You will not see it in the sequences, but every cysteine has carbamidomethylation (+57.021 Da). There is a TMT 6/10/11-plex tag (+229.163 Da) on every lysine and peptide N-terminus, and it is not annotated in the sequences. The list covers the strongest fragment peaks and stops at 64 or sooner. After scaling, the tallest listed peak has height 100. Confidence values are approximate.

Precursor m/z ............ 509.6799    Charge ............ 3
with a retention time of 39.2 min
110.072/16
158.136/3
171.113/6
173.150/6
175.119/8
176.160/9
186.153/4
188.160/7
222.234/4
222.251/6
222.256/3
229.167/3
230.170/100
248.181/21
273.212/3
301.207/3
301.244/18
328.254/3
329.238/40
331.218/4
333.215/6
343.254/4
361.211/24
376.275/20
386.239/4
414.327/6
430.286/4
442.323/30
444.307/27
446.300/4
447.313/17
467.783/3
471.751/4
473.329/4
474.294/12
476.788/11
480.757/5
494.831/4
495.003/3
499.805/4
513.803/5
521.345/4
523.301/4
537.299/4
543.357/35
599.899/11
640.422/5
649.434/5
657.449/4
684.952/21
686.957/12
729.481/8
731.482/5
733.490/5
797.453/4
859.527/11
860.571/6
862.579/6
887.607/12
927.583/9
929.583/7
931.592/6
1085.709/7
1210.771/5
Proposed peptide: VIPTPGKK, 0.80
Fragment annotation: [(230.170, "tag ion"), (301.244, "a1"), (329.238, "b1"), (376.275, "y1"), (414.327, "a2"), (442.323, "b2"), (444.307, "y4(2+)"), (494.831, "y5(2+)"), (543.357, "y6(2+)"), (599.899, "y7(2+)"), (640.422, "b4"), (887.607, "y4"), (1085.709, "y6")]

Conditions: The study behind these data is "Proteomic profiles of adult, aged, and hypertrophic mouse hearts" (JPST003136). The sample analysed here came from Mus musculus. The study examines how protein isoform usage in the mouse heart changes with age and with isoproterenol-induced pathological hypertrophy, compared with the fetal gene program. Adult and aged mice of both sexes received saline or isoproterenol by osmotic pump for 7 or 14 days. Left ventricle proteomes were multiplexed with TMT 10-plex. Experimental condition: strain: C57BL/6J; material: heart left ventricle. The protein sample was treated with trypsin for digestion. Instrument: Q Exactive (fragmentation by HCD).